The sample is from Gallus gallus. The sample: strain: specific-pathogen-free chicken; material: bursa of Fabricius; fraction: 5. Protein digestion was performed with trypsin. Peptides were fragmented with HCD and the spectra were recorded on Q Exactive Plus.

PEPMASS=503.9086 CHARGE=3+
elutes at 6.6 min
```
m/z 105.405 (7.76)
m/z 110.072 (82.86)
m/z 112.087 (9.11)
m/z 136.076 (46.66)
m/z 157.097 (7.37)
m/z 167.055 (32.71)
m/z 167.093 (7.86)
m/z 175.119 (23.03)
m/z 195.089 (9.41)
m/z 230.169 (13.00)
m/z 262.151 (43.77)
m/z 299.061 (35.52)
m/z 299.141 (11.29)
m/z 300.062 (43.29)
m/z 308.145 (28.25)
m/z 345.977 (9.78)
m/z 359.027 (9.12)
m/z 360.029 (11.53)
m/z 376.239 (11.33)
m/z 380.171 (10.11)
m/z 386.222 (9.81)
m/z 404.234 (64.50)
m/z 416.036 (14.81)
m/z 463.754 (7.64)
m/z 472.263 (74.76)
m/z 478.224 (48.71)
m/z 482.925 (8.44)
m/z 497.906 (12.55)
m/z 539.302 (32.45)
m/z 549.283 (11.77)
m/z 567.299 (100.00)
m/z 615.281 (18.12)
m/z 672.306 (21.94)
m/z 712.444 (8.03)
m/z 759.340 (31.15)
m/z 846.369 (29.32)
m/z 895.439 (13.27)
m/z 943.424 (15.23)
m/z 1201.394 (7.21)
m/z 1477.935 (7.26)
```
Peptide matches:
1. [TMT6plex]-SSYPSSGHSESR (very high)
Modified residues: a TMT 6/10/11-plex tag on the N-terminus
Formula: C59[13C]4H97N18[15N]O24
Share of listed intensity explained: 71%
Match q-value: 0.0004
Species: Gallus gallus
Precursor neutral mass: 1508.704 Da
Residues whose order the peaks leave open: S1-S2, S9-E10
What each peak is: 175.119 = y1 +R; 262.151 = y2 +S; 478.224 = y4 +SE; 615.281 = y5 +H; 308.145 = y5^2; 672.306 = y6 +G; 759.340 = y7 +S; 380.171 = y7^2; 846.369 = y8 +S; 943.424 = y9 +P; 404.234 = b2 +[TMT6plex]-SS; 567.299 = b3 +Y; 895.439 = b7; 299.141 = y5-H2O^2; 386.222 = b2-H2O; 549.283 = b3-H2O; 376.239 = a2; 539.302 = a3; 497.906 = precursor-H2O^3; 167.093 = internal GH-CO; 195.089 = internal GH; 110.072 = imm. H; 112.087 = imm. R-NH3; 136.076 = imm. Y; 230.169 = intact tag